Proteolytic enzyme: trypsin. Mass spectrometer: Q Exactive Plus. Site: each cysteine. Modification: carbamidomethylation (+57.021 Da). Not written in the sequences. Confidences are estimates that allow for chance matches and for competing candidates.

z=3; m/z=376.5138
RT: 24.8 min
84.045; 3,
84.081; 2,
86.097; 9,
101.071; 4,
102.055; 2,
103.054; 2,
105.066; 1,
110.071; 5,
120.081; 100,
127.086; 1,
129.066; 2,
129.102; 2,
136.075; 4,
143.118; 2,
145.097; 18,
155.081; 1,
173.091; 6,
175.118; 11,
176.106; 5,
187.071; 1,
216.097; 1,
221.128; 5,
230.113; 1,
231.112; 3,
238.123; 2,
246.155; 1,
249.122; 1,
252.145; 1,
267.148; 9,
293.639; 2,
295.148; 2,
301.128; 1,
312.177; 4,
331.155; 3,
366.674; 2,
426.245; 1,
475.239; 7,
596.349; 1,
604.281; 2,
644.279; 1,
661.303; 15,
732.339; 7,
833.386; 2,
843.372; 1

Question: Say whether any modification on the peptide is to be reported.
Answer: No, nothing to report.

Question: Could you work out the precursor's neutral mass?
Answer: (m/z − 1.00728) × 3 = 1126.520 Da.

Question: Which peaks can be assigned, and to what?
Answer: y1 at 175.12 | y2 at 312.18 | y3 at 475.24 | y3(2+) at 238.12 | y4 at 604.28 | y5 at 661.30 | y5(2+) at 331.16 | y6 at 732.34 | y6(2+) at 366.67 | y7 at 833.39 | y4-H2O(2+) at 293.64 | y5-NH3 at 644.28 | a2 at 267.15 | internal AG-CO at 101.07 | internal AG at 129.07 | internal TA-CO at 145.10 | internal TA-H2O at 155.08 | internal TA at 173.09 | internal GE at 187.07 | internal FT-CO at 221.13 | internal TAG at 230.11 | internal FT-H2O at 231.11 | internal FT at 249.12 | internal YH at 301.13 | imm(E-H2O) at 84.05 | imm(E) at 102.06 | imm(H) at 110.07 | imm(F) at 120.08 | imm(Y) at 136.08

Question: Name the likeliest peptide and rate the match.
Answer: FFTAGEYHR (prob. 99%)